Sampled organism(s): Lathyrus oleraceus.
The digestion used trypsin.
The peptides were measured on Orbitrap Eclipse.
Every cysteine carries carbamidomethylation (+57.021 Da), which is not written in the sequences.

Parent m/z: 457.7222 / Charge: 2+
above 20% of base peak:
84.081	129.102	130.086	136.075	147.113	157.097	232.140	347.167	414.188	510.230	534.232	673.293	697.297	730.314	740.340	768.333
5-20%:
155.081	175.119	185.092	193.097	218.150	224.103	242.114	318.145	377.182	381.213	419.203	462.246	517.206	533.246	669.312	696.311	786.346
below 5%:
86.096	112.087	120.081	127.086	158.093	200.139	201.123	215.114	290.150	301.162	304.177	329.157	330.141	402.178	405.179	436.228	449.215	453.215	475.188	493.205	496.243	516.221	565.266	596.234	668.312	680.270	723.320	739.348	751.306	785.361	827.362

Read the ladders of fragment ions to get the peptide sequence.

With a charge of 2+, the precursor at m/z 457.7222 amounts to 913.430 Da as a neutral molecule.

We read the y series from the C-terminus, starting from water plus a proton (19.018):
y1 147.113: +128.095 = K
y2 218.150: +71.037 = A
y3 381.213: +163.063 = Y
y4 496.243: +115.030 = perhaps D
Subtracting the last y ion from MH+: 418.19 = an unassigned stretch

Take a proton (1.007) as the start and read the b series from the N-terminus:
b2 304.177: +303.170 = possibly F + R (order not shown)
b3 419.203: +115.026 = D
b4 534.232: +115.029 = perhaps D
b5 697.297: +163.065 = Y
b6 768.333: +71.036 = A
Remainder from the last b ion to MH+ minus water: 128.09 = K

Together the steps give [gap 303.170]D[gap 115.029]YAK, with each open stretch written as its mass.

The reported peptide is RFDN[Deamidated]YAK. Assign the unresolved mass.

303.170: RF, 303.170 by calculation
115.029: N[Deamidated], 115.027 by calculation
Its calculated mass is 913.429 Da, and the precursor gives 913.430.

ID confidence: very high
Ion assignments:
ion	m/z
Imm-K-17	84.081
Imm-R-17	112.087
Imm-F	120.081
y1-18	129.102
y1-17	130.086
Imm-Y	136.075
y1	147.113
y2-18	200.139
y2-17	201.123
y2	218.150
b2	304.177
y3	381.213
b3-17	402.178
b3	419.203
p-17(2+)	449.215
y4	496.243
b4-18	516.221
b4-17	517.206
b4	534.232
b5-17	680.270
b5	697.297
a6	740.340
b6-17	751.306
b6	768.333